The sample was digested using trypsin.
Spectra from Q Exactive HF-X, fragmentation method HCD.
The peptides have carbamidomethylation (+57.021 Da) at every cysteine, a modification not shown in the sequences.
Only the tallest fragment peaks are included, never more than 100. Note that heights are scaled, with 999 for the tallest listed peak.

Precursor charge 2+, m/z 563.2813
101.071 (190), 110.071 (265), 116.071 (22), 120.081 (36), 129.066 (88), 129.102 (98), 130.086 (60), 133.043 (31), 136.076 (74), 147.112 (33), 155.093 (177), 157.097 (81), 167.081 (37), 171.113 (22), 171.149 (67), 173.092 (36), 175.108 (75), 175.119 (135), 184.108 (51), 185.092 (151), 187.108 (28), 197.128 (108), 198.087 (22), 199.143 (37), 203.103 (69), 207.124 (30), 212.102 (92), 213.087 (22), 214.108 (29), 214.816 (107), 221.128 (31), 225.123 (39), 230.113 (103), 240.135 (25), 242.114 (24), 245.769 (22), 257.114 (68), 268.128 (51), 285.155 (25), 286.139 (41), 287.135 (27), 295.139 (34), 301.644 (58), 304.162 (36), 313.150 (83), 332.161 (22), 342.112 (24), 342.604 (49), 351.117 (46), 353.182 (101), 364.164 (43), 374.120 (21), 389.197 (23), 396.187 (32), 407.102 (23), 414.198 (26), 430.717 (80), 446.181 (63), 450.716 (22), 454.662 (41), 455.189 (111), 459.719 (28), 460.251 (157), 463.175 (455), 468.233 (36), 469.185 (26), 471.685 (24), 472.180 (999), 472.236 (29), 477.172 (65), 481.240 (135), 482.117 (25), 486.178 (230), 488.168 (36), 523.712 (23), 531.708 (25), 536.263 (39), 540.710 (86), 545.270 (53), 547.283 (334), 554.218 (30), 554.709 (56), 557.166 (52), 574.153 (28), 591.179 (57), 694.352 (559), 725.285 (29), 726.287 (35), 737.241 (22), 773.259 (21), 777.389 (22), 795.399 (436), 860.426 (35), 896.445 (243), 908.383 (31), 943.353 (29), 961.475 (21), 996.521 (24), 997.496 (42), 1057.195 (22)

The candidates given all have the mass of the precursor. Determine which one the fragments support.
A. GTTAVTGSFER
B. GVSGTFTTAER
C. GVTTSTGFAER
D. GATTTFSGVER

Candidate D, GATTTFSGVER. Matched fragment ions of the b and y series: 3 for A, 3 for B, 4 for C and 10 for D.

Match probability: 0.99
Ions assigned:
* 694.352 = y6
* 795.399 = y7
* 547.283 = y5
* 896.445 = y8
* 101.071 = a2
* 460.251 = y4
* 175.119 = y1
* 230.113 = b3
* 212.102 = b3-H2O
* 129.066 = b2
* 313.150 = b4-H2O
* 268.128 = int. GVE-H2O
* 997.496 = y9
* 286.139 = int. GVE
* 304.162 = y2
* 120.081 = F immonium
* 287.135 = y2-NH3
* 414.198 = b5-H2O
* 389.197 = y7-H2O^2
* 777.389 = y7-H2O